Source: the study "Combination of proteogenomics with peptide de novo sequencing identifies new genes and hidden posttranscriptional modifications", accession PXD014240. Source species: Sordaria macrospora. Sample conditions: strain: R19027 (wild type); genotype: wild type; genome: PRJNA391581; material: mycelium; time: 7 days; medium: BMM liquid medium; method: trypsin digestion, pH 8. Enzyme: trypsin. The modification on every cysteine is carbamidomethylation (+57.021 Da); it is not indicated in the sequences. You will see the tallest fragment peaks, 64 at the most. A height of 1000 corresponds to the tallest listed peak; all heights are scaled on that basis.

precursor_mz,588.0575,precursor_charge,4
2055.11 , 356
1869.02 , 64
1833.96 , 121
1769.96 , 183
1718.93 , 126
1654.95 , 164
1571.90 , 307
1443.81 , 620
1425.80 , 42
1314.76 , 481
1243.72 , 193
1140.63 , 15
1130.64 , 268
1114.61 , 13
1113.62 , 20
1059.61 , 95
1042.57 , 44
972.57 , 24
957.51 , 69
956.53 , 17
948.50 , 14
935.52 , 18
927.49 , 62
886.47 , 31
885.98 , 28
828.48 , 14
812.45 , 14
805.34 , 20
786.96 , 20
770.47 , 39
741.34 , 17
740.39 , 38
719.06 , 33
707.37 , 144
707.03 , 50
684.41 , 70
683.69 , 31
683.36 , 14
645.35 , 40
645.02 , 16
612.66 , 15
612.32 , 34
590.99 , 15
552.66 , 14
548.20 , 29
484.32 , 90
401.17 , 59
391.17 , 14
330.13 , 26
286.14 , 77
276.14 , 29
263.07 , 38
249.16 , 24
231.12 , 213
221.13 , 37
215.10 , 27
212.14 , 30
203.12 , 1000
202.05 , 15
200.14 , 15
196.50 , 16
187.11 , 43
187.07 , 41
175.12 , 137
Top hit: MVADVDM(+15.99)KEALASGQFRPLVR
Estimated confidence: 99%
Modifications: oxidation on M7
Elemental formula: C101H169N29O31S2
Theoretical neutral mass: 2348.1981 Da
Error: +1.2 ppm
Intensity explained: 84%
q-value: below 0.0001
Species: Sordaria macrospora
Measured neutral mass: 2348.201 Da
Residues the ladder does not order: M1-V2, G14-R17, P18-V20
Assigned peaks:
y1 175.12
internal-AD 187.07
internal-DV-CO 187.11
a2 203.12
internal-DV 215.10
b2 231.12
internal-DM(+15.99) 263.07
internal-M(+15.99)K 276.14
internal-VAD 286.14
internal-DVD 330.13
internal-DM(+15.99)K 391.17
internal-ADVD 401.17
y4 484.32
y17+++ 645.02
y18+++ 683.36
y18+++ 13C 683.69
y19+++ 707.03
y6-NH3 770.47
y8 972.57
y9-NH3 1042.57
y9 1059.61
y10-NH3 1113.62
y10 1130.64
y11 1243.72
y12 1314.76
y13-H2O 1425.80
y13 1443.81
y14 1571.90
y15-CH4SO 1654.95
y15 1718.93
y16-CH4SO 1769.96
y16 1833.96
y19-CH4SO 2055.11